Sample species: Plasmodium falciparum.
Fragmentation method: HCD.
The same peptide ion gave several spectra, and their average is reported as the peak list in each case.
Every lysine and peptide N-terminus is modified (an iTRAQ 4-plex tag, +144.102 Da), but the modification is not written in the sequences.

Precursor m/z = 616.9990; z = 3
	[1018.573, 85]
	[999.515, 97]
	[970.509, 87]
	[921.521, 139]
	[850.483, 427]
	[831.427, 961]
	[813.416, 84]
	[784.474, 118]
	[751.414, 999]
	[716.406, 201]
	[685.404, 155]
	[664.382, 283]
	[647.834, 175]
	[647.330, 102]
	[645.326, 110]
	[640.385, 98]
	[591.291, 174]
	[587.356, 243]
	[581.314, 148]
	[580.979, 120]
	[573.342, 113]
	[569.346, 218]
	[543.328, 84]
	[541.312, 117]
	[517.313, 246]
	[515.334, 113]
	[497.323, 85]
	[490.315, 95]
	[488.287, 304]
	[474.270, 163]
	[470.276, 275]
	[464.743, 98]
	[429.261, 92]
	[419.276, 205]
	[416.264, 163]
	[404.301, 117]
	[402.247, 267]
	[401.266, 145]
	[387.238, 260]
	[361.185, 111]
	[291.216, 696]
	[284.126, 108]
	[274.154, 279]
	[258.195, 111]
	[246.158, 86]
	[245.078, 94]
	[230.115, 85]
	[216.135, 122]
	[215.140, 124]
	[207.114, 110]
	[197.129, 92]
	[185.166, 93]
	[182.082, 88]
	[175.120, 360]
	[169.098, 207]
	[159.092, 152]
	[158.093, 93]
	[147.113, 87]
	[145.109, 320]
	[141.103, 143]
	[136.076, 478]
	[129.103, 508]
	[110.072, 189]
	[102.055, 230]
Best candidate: EITVEDPAVSFTQLR
Confidence: 0.99
PTMs: only the fixed ones; Calculated monoisotopic mass: 1847.9751 Da; Bonds covered: 13 of 14; Order not fixed by the main ion series: Q13-L14
Peak labels: 102.055: imm(E), 141.103: internal PA-CO, 145.109: intact tag, 158.093: y_1-NH3, 169.098: internal PA, 175.120: y_1, 197.129: internal IT-H2O, 215.140: internal IT, 230.115: internal TQ, 245.078: internal ED, 246.158: a_1, 274.154: b_1, 284.126: internal DPA, 387.238: b_2, 416.264: y_3, 470.276: b_3-H2O, 488.287: b_3, 517.313: y_4, 569.346: b_4-H2O, 587.356: b_4, 664.382: y_5, 716.406: b_5, 751.414: y_6, 813.416: b_6-H2O, 831.427: b_6, 850.483: y_7, 921.521: y_8, 999.515: b_8, 1018.573: y_9